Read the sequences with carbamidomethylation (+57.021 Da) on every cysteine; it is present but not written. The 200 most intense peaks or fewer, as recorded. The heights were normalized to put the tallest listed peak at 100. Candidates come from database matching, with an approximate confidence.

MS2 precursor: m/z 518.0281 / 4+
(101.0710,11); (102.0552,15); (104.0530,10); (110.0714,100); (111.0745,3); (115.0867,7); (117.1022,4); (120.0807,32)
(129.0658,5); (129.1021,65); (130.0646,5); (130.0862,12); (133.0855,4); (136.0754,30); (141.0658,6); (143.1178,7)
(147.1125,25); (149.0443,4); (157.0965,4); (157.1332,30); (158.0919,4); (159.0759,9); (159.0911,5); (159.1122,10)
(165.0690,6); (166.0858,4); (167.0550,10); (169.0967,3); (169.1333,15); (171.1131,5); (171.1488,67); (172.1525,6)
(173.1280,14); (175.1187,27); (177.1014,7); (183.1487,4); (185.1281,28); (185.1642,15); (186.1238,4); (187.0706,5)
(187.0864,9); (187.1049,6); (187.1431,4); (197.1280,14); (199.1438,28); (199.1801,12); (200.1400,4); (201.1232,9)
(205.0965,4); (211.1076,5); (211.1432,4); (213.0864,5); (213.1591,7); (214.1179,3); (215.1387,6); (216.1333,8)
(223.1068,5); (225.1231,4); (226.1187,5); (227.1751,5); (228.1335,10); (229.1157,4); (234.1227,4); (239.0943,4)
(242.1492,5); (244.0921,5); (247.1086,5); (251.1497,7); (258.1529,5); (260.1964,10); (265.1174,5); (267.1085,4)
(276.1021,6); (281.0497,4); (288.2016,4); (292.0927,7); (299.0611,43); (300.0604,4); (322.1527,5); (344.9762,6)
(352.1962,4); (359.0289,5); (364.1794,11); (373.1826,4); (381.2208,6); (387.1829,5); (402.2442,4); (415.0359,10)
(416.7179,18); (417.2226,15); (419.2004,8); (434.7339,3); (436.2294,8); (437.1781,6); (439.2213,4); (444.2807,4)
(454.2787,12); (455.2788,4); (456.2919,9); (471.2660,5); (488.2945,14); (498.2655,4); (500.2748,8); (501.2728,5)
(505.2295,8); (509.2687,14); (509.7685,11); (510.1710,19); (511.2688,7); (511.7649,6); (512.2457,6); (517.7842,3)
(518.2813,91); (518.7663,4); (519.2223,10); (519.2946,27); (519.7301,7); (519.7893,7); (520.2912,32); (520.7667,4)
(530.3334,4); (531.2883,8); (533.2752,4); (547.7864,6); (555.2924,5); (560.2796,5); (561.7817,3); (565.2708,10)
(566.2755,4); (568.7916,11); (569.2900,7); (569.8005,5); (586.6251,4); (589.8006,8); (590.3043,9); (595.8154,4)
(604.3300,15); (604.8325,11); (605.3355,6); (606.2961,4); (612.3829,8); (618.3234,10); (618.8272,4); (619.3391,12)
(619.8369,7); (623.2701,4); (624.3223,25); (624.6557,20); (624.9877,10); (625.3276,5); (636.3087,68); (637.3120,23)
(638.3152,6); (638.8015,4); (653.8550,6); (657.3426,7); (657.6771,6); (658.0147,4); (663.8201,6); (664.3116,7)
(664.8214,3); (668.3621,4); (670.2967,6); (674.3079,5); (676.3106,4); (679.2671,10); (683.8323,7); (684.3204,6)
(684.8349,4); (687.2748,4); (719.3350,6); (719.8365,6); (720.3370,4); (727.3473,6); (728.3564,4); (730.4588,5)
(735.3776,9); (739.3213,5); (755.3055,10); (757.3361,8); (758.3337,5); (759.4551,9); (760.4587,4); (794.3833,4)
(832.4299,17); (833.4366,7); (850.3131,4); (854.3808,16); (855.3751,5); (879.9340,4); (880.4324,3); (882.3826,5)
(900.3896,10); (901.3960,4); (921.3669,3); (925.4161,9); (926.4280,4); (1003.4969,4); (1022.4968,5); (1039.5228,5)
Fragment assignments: 102.0552: imm E; 120.0807: imm F; 158.0919: y1-NH3; 171.1488: a2; 172.1525: a2 13C; 175.1187: y1; 199.1438: b2; 416.7179: y7^2+; 417.2226: y7^2+ 13C; 419.2004: y3-NH3; 436.2294: y3; 471.2660: internal-LNSR; 565.2708: y4; 566.2755: y4 13C; 586.6251: y16^3+; 619.3391: b12^2+; 619.8369: b12^2+ 13C; 624.3223: y17^3+; 624.6557: y17^3+ 13C; 624.9877: y17^3+ 13C2; 625.3276: y17^3+ 13C3; 636.3087: y5; 637.3120: y5 13C; 638.3152: y5 13C2; 657.3426: y18^3+; 657.6771: y18^3+ 13C; 658.0147: y18^3+ 13C2; 735.3776: y6; 832.4299: y7; 833.4366: y7 13C; 1003.4969: y9
Rank 1: VVLNSRPGKN[Deamidated]GNPVAENFR 65%; VVLNSRPGKNGN[Deamidated]PVAENFR 10%; VVLN[Deamidated]SRPGKNGNPVAENFR 10%
The site of the modification is ambiguous.
Source protein: Prostaglandin reductase 2 (PTGR2, Q8N8N7); Protein's organism: Homo sapiens

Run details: Species sampled: Homo sapiens. Digest: trypsin. Frag. method: HCD.